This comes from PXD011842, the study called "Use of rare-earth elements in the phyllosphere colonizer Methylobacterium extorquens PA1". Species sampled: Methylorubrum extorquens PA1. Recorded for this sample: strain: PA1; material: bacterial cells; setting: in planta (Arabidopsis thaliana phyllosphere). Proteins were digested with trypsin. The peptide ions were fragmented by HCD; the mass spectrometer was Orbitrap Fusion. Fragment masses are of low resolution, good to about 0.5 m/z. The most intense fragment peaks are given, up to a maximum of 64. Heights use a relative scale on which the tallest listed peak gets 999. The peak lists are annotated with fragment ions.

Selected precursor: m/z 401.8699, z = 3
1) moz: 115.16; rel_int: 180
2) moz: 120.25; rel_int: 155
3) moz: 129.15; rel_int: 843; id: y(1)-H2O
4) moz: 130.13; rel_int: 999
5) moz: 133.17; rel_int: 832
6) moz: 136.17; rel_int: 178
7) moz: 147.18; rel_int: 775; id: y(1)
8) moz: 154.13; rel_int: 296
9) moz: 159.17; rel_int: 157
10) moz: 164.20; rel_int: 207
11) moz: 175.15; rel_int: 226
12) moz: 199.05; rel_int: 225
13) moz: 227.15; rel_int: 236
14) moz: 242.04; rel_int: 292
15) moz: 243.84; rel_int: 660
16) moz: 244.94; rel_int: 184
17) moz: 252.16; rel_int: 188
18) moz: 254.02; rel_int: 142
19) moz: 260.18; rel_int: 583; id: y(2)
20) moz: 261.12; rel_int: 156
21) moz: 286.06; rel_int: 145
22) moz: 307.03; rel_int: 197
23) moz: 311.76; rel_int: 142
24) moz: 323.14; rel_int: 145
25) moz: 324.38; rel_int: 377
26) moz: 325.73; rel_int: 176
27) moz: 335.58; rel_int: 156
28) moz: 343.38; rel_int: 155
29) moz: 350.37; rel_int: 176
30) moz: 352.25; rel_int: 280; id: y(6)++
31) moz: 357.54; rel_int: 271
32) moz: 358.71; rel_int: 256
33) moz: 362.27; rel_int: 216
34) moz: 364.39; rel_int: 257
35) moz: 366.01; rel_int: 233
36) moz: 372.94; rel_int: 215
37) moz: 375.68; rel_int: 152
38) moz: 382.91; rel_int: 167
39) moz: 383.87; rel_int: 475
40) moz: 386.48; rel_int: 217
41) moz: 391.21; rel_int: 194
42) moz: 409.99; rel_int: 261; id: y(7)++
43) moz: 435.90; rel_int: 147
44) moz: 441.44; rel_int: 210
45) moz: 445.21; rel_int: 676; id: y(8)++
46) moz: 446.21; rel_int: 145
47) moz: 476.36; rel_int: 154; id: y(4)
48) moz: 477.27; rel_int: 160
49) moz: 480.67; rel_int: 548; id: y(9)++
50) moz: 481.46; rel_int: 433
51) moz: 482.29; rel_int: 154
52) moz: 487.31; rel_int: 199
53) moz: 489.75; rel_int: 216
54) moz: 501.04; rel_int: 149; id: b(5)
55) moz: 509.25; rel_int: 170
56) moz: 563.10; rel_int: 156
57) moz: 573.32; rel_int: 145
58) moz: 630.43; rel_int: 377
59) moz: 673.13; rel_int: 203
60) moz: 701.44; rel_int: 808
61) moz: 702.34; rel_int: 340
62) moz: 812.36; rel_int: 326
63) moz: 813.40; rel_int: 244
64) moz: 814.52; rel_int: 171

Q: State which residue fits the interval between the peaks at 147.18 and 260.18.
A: The gap is 113.00, which matches leucine or isoleucine (L/I), residue mass 113.08.

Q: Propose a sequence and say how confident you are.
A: DQAADRASELK [0.99]

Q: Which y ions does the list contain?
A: y1, y2, y4, y6, y7, y8 and y9.